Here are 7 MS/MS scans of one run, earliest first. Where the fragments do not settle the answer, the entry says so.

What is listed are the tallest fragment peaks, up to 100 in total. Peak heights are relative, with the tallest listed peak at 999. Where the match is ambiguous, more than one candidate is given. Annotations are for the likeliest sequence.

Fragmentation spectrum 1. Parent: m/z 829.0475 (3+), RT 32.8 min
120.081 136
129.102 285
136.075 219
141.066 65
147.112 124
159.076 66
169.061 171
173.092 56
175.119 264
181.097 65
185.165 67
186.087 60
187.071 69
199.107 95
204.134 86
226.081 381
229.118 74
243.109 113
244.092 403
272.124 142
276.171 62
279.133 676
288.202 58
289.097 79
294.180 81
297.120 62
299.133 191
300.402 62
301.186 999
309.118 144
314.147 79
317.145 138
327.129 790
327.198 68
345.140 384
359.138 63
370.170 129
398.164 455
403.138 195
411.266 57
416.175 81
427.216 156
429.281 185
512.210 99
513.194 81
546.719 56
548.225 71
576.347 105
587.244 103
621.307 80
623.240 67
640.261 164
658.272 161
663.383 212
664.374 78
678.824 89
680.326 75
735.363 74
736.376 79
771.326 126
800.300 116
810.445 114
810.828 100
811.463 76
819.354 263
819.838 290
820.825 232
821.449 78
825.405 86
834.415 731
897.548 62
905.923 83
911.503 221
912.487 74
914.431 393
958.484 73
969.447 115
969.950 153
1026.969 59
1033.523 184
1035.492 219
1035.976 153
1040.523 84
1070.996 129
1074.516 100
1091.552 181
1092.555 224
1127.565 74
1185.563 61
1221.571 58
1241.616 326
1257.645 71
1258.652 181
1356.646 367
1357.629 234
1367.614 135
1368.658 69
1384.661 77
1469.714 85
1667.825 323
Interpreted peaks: [(147.112, "y1"), (204.134, "y2"), (301.186, "y3"), (429.281, "y4"), (576.347, "y5"), (663.383, "y6"), (810.445, "y7"), (911.503, "y8"), (1040.523, "y9"), (1127.565, "y10"), (1241.616, "y12"), (621.307, "y12++"), (1356.646, "y13"), (678.824, "y13++"), (1469.714, "y14"), (735.363, "y14++"), (1667.825, "y16"), (834.415, "y16++"), (914.431, "y17++"), (1035.492, "y19++"), (1070.996, "y20++"), (187.071, "b2"), (244.092, "b3"), (345.140, "b4"), (416.175, "b5"), (658.272, "b7"), (129.102, "y1-H2O"), (825.405, "y16-H2O++"), (905.923, "y17-NH3++"), (969.447, "y18-H2O++"), (969.950, "y18-NH3++"), (1026.969, "y19-NH3++"), (169.061, "b2-H2O"), (226.081, "b3-H2O"), (327.129, "b4-H2O"), (398.164, "b5-H2O"), (512.210, "b6-H2O"), (513.194, "b6-NH3"), (640.261, "b7-H2O"), (800.300, "b8-H2O"), (159.076, "a2"), (317.145, "a4"), (173.092, "int. TA"), (181.097, "int. PT-H2O"), (186.087, "int. AN"), (199.107, "int. PT"), (229.118, "int. ID"), (243.109, "int. NQ"), (276.171, "int. FK"), (289.097, "int. QC(cam)"), (314.147, "int. ANQ"), (359.138, "int. C(cam)PT"), (403.138, "int. NQC(cam)"), (427.216, "int. PTID"), (120.081, "imm F")]
Putative peptide: (fo)-GTGTANQC(cam)PTIDGGSETFSFKPGK - 80%; alternatively GT(fo)GTANQC(cam)PTIDGGSETFSFKPGK - 5%
Precursor neutral mass: 2484.121 Da

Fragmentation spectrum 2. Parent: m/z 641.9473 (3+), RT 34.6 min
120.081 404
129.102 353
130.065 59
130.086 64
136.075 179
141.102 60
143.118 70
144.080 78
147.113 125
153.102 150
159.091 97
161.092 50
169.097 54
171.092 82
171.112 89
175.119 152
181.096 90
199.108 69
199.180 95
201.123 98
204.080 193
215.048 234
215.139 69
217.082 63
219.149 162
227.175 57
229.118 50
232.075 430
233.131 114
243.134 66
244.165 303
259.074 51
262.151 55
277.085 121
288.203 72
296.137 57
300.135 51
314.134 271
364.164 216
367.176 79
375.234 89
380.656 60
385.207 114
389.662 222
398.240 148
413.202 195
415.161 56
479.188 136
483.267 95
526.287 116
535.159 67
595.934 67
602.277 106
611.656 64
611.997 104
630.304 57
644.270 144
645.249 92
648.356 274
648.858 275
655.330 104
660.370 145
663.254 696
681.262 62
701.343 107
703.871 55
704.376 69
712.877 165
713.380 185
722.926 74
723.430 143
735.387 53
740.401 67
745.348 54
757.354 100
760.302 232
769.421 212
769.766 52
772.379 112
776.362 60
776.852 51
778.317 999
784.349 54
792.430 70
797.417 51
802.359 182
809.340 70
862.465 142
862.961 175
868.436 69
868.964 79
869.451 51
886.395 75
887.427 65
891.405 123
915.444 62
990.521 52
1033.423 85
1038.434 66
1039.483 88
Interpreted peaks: [(147.113, "y1"), (364.164, "y3"), (479.188, "y4"), (681.262, "y5"), (778.317, "y6"), (389.662, "y6++"), (891.405, "y7"), (1038.434, "y8"), (232.075, "b2"), (644.270, "b6"), (757.354, "b7"), (886.395, "b8"), (1033.423, "b9"), (129.102, "y1-H2O"), (130.086, "y1-NH3"), (663.254, "y5-H2O"), (760.302, "y6-H2O"), (380.656, "y6-H2O++"), (204.080, "a2"), (314.134, "int. PTD"), (413.202, "int. PTDV"), (415.161, "int. PW(ox)D"), (526.287, "int. PTDVL"), (535.159, "int. W(ox)DGC(cam)"), (655.330, "int. PTDVLE"), (159.091, "imm W")]
Putative peptide: AC(cam)PTDVLEM(ox)IPW(ox)DGC(cam)K - 75%
Precursor neutral mass: 1922.820 Da

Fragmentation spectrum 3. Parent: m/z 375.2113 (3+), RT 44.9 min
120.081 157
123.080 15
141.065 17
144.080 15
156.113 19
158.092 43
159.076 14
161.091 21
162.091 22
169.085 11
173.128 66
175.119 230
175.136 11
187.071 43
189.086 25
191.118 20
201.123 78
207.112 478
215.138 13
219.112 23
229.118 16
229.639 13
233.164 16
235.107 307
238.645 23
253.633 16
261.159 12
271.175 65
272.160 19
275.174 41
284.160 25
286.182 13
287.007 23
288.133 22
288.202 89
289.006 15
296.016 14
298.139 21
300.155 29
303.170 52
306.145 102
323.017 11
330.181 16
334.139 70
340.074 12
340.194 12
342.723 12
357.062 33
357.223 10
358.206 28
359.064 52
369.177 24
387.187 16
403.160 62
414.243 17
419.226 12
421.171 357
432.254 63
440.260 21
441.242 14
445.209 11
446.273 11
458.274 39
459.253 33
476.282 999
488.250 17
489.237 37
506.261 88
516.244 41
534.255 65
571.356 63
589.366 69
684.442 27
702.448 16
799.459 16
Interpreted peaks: [(175.119, "y1"), (288.202, "y2"), (476.282, "y4"), (238.645, "y4++"), (589.366, "y5"), (702.448, "y6"), (235.107, "b2"), (306.145, "b3"), (421.171, "b4"), (534.255, "b5"), (158.092, "y1-NH3"), (271.175, "y2-NH3"), (357.223, "y3-H2O"), (358.206, "y3-NH3"), (458.274, "y4-H2O"), (459.253, "y4-NH3"), (229.639, "y4-H2O++"), (571.356, "y5-H2O"), (286.182, "y5-H2O++"), (684.442, "y6-H2O"), (342.723, "y6-H2O++"), (799.459, "y7-H2O"), (288.133, "b3-H2O"), (403.160, "b4-H2O"), (516.244, "b5-H2O"), (207.112, "a2"), (506.261, "a5"), (159.076, "int. AD-CO"), (161.091, "int. TS-CO"), (173.128, "int. SI-CO"), (187.071, "int. AD"), (189.086, "int. TS"), (191.118, "int. FA-CO"), (201.123, "int. SI"), (215.138, "int. IT"), (219.112, "int. FA"), (229.118, "int. DI"), (300.155, "int. ADI"), (334.139, "int. FAD"), (120.081, "imm F")]
Putative peptide: SFADIITSIR selected as M+1 - 99%
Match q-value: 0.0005; Precursor neutral mass: 1122.612 Da (M+1 peak); Residues whose order the peaks leave open: S1-F2, T7-S8

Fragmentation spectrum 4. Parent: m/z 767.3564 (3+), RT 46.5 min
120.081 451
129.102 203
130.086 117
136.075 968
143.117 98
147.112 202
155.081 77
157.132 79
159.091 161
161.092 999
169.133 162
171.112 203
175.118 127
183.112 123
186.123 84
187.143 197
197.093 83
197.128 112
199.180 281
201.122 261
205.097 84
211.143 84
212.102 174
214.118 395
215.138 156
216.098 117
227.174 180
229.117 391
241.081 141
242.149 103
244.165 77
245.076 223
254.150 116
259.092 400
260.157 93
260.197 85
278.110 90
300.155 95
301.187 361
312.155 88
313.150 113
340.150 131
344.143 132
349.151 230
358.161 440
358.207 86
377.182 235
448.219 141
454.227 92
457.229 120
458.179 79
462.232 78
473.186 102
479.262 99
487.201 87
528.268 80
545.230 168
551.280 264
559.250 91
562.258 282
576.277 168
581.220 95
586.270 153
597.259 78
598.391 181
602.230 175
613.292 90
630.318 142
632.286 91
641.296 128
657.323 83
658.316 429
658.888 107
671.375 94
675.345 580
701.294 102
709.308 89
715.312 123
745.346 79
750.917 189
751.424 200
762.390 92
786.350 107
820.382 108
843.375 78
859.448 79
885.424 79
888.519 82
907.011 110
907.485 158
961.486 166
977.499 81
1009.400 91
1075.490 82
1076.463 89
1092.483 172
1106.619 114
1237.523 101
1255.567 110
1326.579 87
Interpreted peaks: [(161.092, "y2"), (260.157, "y3"), (214.118, "b2"), (377.182, "b3"), (448.219, "b4"), (562.258, "b5"), (675.345, "b6"), (762.390, "b7"), (1092.483, "b10"), (1255.567, "b11"), (1326.579, "b12"), (242.149, "y3-H2O"), (843.375, "y8-H2O"), (197.093, "b2-NH3"), (545.230, "b5-NH3"), (657.323, "b6-H2O"), (658.316, "b6-NH3"), (745.346, "b7-NH3"), (1075.490, "b10-NH3"), (186.123, "a2"), (300.155, "int. ALD"), (340.150, "int. LDE-H2O"), (344.143, "int. DEV"), (349.151, "int. NYA"), (358.161, "int. LDE"), (457.229, "int. LDEV"), (462.232, "int. YANI"), (473.186, "int. DEVE"), (487.201, "int. EVEE"), (136.075, "imm Y")]
Putative peptide: VNYANISTNN(deam)YALDEVEEVAA - 60%; alternatively VNYANISTN(deam)NYALDEVEEVAA - 40%
Precursor neutral mass: 2299.047 Da

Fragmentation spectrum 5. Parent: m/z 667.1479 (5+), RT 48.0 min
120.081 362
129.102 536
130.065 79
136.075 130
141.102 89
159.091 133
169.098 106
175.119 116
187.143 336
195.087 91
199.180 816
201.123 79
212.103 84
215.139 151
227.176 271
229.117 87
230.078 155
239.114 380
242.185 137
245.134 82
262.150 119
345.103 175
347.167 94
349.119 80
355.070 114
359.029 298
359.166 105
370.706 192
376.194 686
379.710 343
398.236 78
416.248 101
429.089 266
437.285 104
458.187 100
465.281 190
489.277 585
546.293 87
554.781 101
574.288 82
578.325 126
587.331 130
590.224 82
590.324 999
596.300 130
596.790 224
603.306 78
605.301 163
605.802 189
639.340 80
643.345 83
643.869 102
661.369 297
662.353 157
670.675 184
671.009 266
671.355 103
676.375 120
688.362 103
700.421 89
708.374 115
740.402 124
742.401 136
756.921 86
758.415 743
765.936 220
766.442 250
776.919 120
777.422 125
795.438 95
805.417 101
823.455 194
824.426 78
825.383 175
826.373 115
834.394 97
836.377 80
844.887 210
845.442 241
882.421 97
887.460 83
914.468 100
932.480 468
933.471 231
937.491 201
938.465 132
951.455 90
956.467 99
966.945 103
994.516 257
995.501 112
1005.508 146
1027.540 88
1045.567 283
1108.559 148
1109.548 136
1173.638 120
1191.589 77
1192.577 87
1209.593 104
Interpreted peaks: [(175.119, "y1"), (262.150, "y2"), (376.194, "y3"), (489.277, "y4"), (590.324, "y5"), (661.369, "y6"), (758.415, "y7"), (379.710, "y7++"), (845.442, "y8"), (932.480, "y9"), (1045.567, "y10"), (1173.638, "y11"), (587.331, "y11++"), (643.869, "y12++"), (700.421, "y13++"), (765.936, "y14++"), (1005.508, "y18++"), (670.675, "y18+++"), (708.374, "y19+++"), (956.467, "y26+++"), (227.176, "b2"), (465.281, "b4"), (676.375, "b6"), (823.455, "b7"), (937.491, "b8"), (994.516, "b9"), (1108.559, "b10"), (554.781, "b10++"), (1209.593, "b11"), (605.301, "b11++"), (844.887, "b15++"), (966.945, "b17++"), (359.166, "y3-NH3"), (643.345, "y6-H2O"), (740.402, "y7-H2O"), (370.706, "y7-H2O++"), (914.468, "y9-H2O"), (1027.540, "y10-H2O"), (578.325, "y11-H2O++"), (756.921, "y14-H2O++"), (1191.589, "b11-H2O"), (1192.577, "b11-NH3"), (596.300, "b11-H2O++"), (596.790, "b11-NH3++"), (836.377, "b15-NH3++"), (199.180, "a2"), (437.285, "a4"), (141.102, "int. PA-CO"), (169.098, "int. PA"), (187.143, "int. IT-CO"), (201.123, "int. LS"), (212.103, "int. PN"), (215.139, "int. IT"), (229.117, "int. DI"), (230.078, "int. ND"), (239.114, "int. TH"), (242.185, "int. IK"), (245.134, "int. IM"), (416.248, "int. KLSS"), (120.081, "imm F"), (605.802, "b11++ M+1"), (671.009, "y18+++ M+1"), (766.442, "y14++ M+1")]
Putative peptide: IITHPNFNGNTLDNDIMLIKLSSPATLNSR with a sodium ion in place of a proton (+21.982 Da) (unlocalised) - 90%
Precursor neutral mass: 3330.703 Da

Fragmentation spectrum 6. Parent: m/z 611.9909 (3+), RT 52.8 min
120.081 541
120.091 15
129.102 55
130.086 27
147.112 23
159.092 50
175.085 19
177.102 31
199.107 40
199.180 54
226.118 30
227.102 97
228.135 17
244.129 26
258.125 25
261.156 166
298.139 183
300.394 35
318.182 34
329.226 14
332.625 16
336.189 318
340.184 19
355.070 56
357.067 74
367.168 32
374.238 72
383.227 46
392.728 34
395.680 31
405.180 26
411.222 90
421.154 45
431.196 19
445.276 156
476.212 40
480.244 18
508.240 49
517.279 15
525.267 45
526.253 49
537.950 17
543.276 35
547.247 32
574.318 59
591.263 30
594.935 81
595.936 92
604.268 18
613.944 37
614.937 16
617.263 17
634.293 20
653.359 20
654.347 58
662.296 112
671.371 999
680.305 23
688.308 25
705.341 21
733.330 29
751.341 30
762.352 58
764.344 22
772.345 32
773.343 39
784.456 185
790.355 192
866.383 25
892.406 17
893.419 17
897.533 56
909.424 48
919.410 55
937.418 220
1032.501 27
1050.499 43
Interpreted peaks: [(147.112, "y1"), (261.156, "y2"), (374.238, "y3"), (445.276, "y4"), (574.318, "y5"), (671.371, "y6"), (336.189, "y6++"), (784.456, "y7"), (392.728, "y7++"), (897.533, "y8"), (258.125, "b2"), (421.154, "b3"), (591.263, "b5"), (662.296, "b6"), (733.330, "b7"), (790.355, "b8"), (937.418, "b9"), (1050.499, "b10"), (129.102, "y1-H2O"), (130.086, "y1-NH3"), (244.129, "y2-NH3"), (653.359, "y6-H2O"), (654.347, "y6-NH3"), (772.345, "b8-H2O"), (919.410, "b9-H2O"), (1032.501, "b10-H2O"), (705.341, "a7"), (909.424, "a9"), (199.107, "int. PE-CO"), (227.102, "int. PE"), (228.135, "int. LN"), (298.139, "int. PEA"), (318.182, "int. GFI"), (340.184, "int. IPE"), (405.180, "int. AM(diox)LG"), (411.222, "int. IPEA"), (525.267, "int. PEALN"), (120.081, "imm F"), (159.092, "imm W")]
Putative peptide: WAM(diox)LGAAGFIIPEALNK - 80%; alternatively W(diox)AMLGAAGFIIPEALNK - 10%
Precursor neutral mass: 1832.951 Da

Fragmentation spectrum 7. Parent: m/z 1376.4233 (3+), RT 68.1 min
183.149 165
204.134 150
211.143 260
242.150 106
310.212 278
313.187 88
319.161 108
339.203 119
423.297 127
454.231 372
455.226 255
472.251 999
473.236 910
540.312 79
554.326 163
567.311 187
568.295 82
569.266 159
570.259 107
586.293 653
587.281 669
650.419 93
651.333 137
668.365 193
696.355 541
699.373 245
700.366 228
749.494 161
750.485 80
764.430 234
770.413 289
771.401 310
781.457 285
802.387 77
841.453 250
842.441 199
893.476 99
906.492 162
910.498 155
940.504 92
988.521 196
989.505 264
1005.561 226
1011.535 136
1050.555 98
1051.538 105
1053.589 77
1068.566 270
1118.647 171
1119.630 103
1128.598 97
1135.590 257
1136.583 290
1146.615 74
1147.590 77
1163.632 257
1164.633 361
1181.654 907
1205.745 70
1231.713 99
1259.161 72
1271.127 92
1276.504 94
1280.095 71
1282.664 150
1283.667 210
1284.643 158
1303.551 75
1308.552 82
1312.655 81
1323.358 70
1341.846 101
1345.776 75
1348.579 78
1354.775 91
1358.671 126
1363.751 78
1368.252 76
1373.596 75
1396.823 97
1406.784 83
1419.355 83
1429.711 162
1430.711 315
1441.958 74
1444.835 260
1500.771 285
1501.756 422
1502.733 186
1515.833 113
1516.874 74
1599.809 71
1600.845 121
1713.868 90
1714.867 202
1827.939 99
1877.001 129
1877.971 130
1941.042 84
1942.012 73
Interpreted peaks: [(204.134, "y2"), (472.251, "y5"), (586.293, "y6"), (699.373, "y7"), (770.413, "y8"), (841.453, "y9"), (988.521, "y10"), (1135.590, "y11"), (568.295, "y11++"), (1282.664, "y12"), (1429.711, "y13"), (1500.771, "y14"), (1599.809, "y15"), (1713.868, "y16"), (242.150, "b3"), (313.187, "b4"), (554.326, "b6"), (668.365, "b7"), (781.457, "b8"), (910.498, "b9"), (1011.535, "b10"), (1068.566, "b11"), (1181.654, "b12"), (1877.001, "b18"), (455.226, "y5-NH3"), (569.266, "y6-NH3"), (764.430, "b8-NH3"), (893.476, "b9-NH3"), (1050.555, "b11-H2O"), (1051.538, "b11-NH3"), (1163.632, "b12-H2O"), (1164.633, "b12-NH3"), (183.149, "int. IP-CO"), (211.143, "int. IP"), (310.212, "int. PLV"), (339.203, "int. PIQ"), (423.297, "int. PLVL"), (454.231, "int. PIQD"), (567.311, "int. PIQDI"), (650.419, "int. PLVLLN"), (696.355, "int. PIQDIE"), (1283.667, "y12 M+1"), (1430.711, "y13 M+1"), (1714.867, "y16 M+1")]
Putative peptide: GALAQLNIETGIPIQDIEPLVLLNVAFFFFAAINPGNGK selected as M+2 - 75%; alternatively GALAQLNIETGIPIQDIEPLVLLN(deam)VAFFFFAAINPGNGK selected as M+1 - 15%; alternatively GALAQLNIETGIPIQDIEPLVLLNVAFFFFAAINPGN(deam)GK selected as M+1 - 5%
Precursor neutral mass: 4126.248 Da (M+2 peak)

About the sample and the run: Organism of origin: Arabidopsis thaliana. The study maps the protein composition of thylakoid membrane domains (grana, grana margins or connecting domain, curvature, stroma lamellae) in Arabidopsis. Thylakoids were fractionated by digitonin solubilisation and differential centrifugation, and fractions were analysed by shotgun proteomics. The two runs here are a grana and a stroma lamellae fraction. Sample details: strain: Col-0; genotype: wild type; material: thylakoid grana fraction. Proteolysis was carried out with trypsin. MS2 spectra: HCD, acquired on Q Exactive.